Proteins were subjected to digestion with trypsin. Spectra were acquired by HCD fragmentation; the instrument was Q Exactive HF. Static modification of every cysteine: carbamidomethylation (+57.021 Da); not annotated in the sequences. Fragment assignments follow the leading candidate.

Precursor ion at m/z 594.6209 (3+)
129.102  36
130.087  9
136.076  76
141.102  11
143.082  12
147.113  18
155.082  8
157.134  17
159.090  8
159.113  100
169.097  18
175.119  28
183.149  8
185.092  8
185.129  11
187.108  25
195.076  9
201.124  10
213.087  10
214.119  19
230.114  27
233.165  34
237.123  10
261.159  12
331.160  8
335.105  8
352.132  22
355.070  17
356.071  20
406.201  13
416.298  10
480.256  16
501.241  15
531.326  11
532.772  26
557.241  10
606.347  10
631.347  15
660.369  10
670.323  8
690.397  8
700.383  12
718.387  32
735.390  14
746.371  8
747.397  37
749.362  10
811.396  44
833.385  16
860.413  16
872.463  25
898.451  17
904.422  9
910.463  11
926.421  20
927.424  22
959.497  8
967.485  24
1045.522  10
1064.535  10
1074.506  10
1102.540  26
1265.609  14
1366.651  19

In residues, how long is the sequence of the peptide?
Length: 15 residues.

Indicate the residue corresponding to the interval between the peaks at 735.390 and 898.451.
The residue mass of tyrosine (Y) is 163.063, which matches the gap of 163.061.

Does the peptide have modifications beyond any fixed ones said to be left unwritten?
Modifications to report: none.

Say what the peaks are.
129.102: y1-18; 130.087: y1-17; 136.076: immonium Y; 147.113: y1; 159.113: a2; 169.097: b2-18; 187.108: b2; 331.160: int TQT; 606.347: y5; 735.390: y6; 898.451: y7; 1045.522: y8; 1102.540: y9; 1265.609: y10; 1366.651: y11

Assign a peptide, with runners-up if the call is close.
SVTQTYGFYEETTKK (very likely, 90%)